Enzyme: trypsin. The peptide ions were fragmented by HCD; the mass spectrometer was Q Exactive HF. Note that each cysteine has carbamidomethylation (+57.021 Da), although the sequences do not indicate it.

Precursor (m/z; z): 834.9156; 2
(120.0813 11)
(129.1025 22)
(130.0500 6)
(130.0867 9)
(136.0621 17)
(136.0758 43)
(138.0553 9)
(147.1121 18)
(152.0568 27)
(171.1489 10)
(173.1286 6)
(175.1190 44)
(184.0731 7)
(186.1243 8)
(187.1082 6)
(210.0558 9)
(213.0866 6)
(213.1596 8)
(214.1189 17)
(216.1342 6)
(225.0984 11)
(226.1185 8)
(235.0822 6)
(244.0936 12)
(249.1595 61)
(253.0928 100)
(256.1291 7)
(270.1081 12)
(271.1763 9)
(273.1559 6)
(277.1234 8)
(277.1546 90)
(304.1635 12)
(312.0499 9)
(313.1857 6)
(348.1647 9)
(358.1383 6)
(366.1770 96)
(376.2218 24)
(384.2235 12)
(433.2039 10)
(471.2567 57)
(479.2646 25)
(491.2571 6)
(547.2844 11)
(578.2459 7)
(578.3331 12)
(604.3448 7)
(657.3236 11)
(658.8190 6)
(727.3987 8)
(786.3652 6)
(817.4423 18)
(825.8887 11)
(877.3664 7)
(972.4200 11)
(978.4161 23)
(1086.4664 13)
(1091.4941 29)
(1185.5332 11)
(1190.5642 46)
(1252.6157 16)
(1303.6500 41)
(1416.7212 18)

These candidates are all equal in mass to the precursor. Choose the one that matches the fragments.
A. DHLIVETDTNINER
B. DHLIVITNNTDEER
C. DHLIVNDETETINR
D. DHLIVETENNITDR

Candidate B: DHLIVITNNTDEER.

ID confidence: 99%
Peak labels:
175.1190 y1
213.1596 internal IV
225.0984 a2
235.0822 b2-H2O
253.0928 b2
304.1635 y2
348.1647 b3-H2O
366.1770 b3
433.2039 y3
479.2646 b4
578.3331 b5
877.3664 y7
978.4161 y8
1091.4941 y9
1190.5642 y10
1303.6500 y11
1416.7212 y12